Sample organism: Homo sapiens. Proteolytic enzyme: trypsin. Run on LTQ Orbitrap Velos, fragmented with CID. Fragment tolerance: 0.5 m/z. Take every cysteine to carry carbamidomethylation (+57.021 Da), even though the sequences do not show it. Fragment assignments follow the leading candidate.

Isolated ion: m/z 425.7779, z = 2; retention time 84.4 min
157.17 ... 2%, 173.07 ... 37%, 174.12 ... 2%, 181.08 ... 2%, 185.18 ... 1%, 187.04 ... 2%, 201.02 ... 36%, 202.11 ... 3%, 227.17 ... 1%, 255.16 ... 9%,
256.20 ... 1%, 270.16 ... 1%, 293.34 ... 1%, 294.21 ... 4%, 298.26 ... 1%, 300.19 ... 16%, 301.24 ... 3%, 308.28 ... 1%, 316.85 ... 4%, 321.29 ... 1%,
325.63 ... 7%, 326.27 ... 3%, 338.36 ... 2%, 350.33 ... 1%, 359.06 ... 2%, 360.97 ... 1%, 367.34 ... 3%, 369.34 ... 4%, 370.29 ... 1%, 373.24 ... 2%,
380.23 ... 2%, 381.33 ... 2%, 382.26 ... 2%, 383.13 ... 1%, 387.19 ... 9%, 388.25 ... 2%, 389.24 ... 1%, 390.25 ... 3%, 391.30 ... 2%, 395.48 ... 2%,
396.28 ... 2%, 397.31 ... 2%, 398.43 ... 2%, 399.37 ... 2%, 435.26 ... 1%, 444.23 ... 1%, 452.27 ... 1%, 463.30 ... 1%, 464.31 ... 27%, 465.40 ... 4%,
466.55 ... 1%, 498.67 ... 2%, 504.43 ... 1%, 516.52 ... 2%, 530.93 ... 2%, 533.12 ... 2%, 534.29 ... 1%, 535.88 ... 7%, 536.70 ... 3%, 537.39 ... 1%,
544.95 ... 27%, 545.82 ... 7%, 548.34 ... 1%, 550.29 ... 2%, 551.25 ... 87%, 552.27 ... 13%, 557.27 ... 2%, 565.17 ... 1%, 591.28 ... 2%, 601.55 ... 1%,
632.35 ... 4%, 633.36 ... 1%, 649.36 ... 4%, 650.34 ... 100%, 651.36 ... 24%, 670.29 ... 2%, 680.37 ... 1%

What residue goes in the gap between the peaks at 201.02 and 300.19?
Peak-to-peak difference 99.17; matches valine (V), residue mass 99.07.

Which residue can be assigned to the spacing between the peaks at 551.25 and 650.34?
They sit 99.09 apart, and that matches valine (V) (residue mass 99.07).

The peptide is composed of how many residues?
Length: 8 residues.

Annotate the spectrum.
173.07 (a2), 181.08 (y1), 201.02 (b2), 294.21 (y2), 300.19 (b3), 382.26 (y7^2), 387.19 (b4), 388.25 (b4 iso1), 390.25 (y3-17), 464.31 (y4), 465.40 (y4 iso1), 551.25 (y5), 552.27 (y5 iso1), 557.27 (b6), 632.35 (y6-18), 650.34 (y6), 651.36 (y6 iso1)

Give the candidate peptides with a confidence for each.
SLVSGLIR[+6.0201], probability 0.99

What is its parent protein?
Stalled ribosome sensor GCN1 (GCN1, Q92616), residues 2192 to 2199.

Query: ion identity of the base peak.
mz=650.34; ion=y6; description=the last 6 residues (VSGLIR), charge 1+

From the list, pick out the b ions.
b2, b3, b4 and b6.